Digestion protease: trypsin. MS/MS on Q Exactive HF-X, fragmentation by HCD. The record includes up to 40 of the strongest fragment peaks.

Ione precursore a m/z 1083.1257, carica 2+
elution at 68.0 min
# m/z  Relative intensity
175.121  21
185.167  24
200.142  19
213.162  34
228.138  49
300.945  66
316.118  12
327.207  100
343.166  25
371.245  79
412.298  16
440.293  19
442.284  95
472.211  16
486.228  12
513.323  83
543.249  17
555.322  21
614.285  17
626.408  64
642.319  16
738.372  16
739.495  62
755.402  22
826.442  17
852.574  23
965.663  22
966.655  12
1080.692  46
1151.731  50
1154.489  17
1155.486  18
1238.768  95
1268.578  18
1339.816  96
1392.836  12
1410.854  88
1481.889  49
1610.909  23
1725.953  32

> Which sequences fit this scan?
VINLDEAATSADLILLAAPVR
Confidence: 99%

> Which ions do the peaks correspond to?
y1 = 175.12 | a2 = 185.17 | internal-IN-CO = 200.14 | b2 = 213.16 | internal-IN = 228.14 | internal-DEA = 316.12 | b3 = 327.21 | internal-NLD = 343.17 | y3 = 371.25 | a4 = 412.30 | b4 = 440.29 | y4 = 442.28 | internal-NLDE = 472.21 | y5 = 513.32 | b5 = 555.32 | y6 = 626.41 | b7-NH3 = 738.37 | y7 = 739.50 | b7 = 755.40 | b8 = 826.44 | y8 = 852.57 | y9 = 965.66 | y10 = 1080.69 | y11 = 1151.73 | y12 = 1238.77 | y13 = 1339.82 | y14-H2O = 1392.84 | y14 = 1410.85 | y15 = 1481.89 | y17 = 1725.95

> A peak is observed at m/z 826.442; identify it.
m/z 826.442: b8, the first 8 residues (VINLDEAA), charge 1+.

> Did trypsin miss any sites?
It has none.